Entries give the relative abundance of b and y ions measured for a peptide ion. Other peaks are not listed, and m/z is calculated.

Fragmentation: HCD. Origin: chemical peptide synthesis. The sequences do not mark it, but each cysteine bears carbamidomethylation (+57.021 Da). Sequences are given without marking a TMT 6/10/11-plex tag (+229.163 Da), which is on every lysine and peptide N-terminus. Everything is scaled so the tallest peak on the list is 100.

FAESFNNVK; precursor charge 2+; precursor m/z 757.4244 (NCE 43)
[376.276, 97%] "y1"
[377.239, 100%] "b1"
[448.276, 58%] "b2"
[475.344, 27%] "y2"
[577.318, 79%] "b3"
[589.387, 19%] "y3"
[664.350, 51%] "b4"
[703.430, 12%] "y4"
[811.419, 15%] "b5"
[850.498, 5%] "y5"
[925.462, 23%] "b6"
[937.530, 9%] "y6"
[1039.505, 13%] "b7"
[1066.573, 4%] "y7"
[1137.610, 3%] "y8"
[1138.573, 5%] "b8"

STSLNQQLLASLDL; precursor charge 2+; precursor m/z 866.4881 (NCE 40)
[317.202, 9%] "b1"
[418.250, 18%] "b2"
[505.282, 86%] "b3"
[618.366, 100%] "b4"
[631.366, 1%] "y6"
[732.409, 83%] "b5"
[860.468, 60%] "b6"
[988.526, 65%] "b7"
[1101.610, 14%] "b8"
[1214.694, 3%] "b9"

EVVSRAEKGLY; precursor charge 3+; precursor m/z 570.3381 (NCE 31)
[182.081, 37%] "y1"
[359.213, 45%] "b1"
[400.745, 58%] "b5 2+"
[436.264, 9%] "b6 2+"
[458.281, 52%] "b2"
[500.785, 36%] "b7 2+"
[557.350, 73%] "b3"
[576.832, 9%] "y8 2+"
[626.367, 34%] "y9 2+"
[644.382, 25%] "b4"
[675.901, 100%] "y10 2+"
[709.445, 49%] "y4"
[838.487, 28%] "y5"
[909.524, 63%] "y6"

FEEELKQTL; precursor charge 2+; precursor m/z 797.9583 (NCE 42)
[132.102, 4%] "y1"
[233.150, 2%] "y2"
[377.239, 52%] "b1"
[506.281, 55%] "b2"
[617.858, 23%] "b6 2+"
[635.324, 58%] "b3"
[681.887, 15%] "b7 2+"
[718.466, 30%] "y4"
[732.411, 3%] "b8 2+"
[764.366, 100%] "b4"
[831.550, 15%] "y5"
[877.450, 38%] "b5"
[960.593, 7%] "y6"
[1089.635, 7%] "y7"
[1218.678, 5%] "y8"

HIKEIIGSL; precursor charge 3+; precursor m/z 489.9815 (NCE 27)
[132.102, 24%] "y1"
[219.134, 26%] "y2"
[276.155, 10%] "y3"
[367.229, 3%] "b1"
[389.239, 4%] "y4"
[419.289, 8%] "b3 2+"
[480.313, 1%] "b2"
[483.810, 39%] "b4 2+"
[540.352, 100%] "b5 2+"
[596.895, 84%] "b6 2+"
[625.405, 73%] "b7 2+"
[668.921, 50%] "b8 2+"